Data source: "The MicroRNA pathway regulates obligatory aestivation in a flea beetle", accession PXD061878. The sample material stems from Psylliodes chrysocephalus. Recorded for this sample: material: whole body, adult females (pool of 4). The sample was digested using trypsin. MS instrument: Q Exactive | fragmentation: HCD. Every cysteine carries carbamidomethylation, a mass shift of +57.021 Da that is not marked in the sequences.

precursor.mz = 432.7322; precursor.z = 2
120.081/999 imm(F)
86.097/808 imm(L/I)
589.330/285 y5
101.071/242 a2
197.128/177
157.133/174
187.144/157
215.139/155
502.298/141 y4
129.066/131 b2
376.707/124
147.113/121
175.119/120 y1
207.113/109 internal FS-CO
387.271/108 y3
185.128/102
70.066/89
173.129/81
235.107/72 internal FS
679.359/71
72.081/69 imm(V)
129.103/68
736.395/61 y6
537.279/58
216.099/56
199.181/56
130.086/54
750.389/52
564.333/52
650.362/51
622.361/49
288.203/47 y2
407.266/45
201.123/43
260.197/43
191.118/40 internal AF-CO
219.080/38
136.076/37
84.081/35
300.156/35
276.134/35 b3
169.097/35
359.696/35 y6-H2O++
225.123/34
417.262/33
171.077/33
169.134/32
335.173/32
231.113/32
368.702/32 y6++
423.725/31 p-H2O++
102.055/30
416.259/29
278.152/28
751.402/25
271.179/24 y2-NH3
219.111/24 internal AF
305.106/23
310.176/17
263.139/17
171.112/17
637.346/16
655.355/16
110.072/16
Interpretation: GAFSN(deam)VLR - 99%
Formula: C38H61N11O12 | Calculated mass: 863.4501 Da | Precursor mass error: -0.3 ppm | Explained intensity: 58% | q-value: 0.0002 | Source protein: ADP/ATP translocase (PSYICH_LOCUS1589, A0A9P0G7R3) | Species: Psylliodes chrysocephalus | Observed mass: 863.450 Da | Residues the ladder does not order: G1-A2